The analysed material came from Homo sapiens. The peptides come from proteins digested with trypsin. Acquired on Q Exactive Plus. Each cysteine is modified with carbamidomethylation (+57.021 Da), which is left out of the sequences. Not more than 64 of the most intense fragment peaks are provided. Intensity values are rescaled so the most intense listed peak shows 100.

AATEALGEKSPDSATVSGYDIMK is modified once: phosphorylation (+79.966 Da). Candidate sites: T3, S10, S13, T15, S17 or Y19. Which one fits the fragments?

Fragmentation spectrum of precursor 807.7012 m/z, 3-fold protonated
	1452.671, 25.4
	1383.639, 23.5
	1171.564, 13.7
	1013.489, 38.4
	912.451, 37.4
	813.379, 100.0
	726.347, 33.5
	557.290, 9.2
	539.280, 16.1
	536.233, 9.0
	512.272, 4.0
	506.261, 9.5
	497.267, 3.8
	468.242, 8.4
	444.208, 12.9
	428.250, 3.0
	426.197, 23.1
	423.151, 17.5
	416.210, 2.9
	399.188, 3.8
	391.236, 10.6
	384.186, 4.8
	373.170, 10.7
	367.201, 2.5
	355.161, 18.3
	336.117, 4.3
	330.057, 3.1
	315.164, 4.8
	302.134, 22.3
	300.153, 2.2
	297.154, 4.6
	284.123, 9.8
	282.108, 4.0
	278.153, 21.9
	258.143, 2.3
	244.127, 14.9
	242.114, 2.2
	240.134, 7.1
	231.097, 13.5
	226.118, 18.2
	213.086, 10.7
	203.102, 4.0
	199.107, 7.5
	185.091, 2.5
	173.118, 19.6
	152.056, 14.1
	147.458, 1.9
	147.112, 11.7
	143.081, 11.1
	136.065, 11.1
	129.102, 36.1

S10 fits y11 at 1171.564 and y13 at 1383.639; the alternative, S13, fails to. For y9 at 1013.489, y11 at 1171.564 and y13 at 1383.639, S10 gives a match and placement on T15 gives none. Judged by b3 at 244.127, b4 at 373.170 and b5 at 444.208, the fit is to S10 and not to T3. The modification is placed on S10, which gives AATEALGEKS[+79.9663]PDSATVSGYDIMK.

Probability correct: 99%
Labelled peaks:
- 129.102: y1-H2O
- 143.081: b2
- 147.112: y1
- 185.091: int PD-CO
- 203.102: int TE-CO
- 213.086: int PD
- 226.118: b3-H2O
- 231.097: int TE
- 240.134: int EK-H2O
- 244.127: b3
- 258.143: int EK
- 278.153: y2
- 284.123: int ATE-H2O
- 297.154: int GEK-H2O
- 300.153: int LGE
- 302.134: int ATE
- 315.164: int GEK
- 336.117: int GYD
- 355.161: b4-H2O
- 373.170: b4
- 391.236: y3
- 416.210: a5
- 423.151: int SGYD
- 426.197: b5-H2O
- 428.250: int LGEK
- 444.208: b5
- 506.261: y4
- 539.280: b6-H2O
- 557.290: b6
- 726.347: y6
- 813.379: y7
- 912.451: y8
- 1013.489: y9
- 1171.564: y11
- 1383.639: y13
- 1452.671: y14-H3PO4